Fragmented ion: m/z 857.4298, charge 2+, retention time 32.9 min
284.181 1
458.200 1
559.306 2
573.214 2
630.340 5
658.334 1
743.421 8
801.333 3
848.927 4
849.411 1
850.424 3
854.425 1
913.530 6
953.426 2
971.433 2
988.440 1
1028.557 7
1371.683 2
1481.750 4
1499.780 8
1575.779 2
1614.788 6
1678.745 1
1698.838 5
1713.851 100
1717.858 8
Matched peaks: 1713.851 (p+), 743.421 (y6+), 1028.557 (y9+), 913.530 (y8+), 1614.788 (y14+), 630.340 (y5+), 1481.750 (y13-H2O+), 848.927 (p-NH3++), 801.333 (b7+), 953.426 (b9-H2O+), 573.214 (b5+), 559.306 (y4+), 1371.683 (y12+), 971.433 (b9+)
Match: VDQDDLDGIIAQFHK - 0.99
Mods: none; Mass error: +4.7 ppm; Intensity explained: 82%; Bonds covered: 8 of 14; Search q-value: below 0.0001; Observed mass: 1712.845 Da

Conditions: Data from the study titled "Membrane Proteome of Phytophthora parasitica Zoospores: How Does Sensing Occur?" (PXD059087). The origin of the sample is Phytophthora nicotianae. Experimental condition: material: zoospore flagella membrane fraction; time: zoospore stage; medium: V8 liquid medium, then 2% water agar for 7 days, zoospores released in water; extract: membrane-enriched (Mem-PER), SDS-PAGE gel band in-gel tryptic digest. Digested with trypsin. Spectra from timsTOF Pro.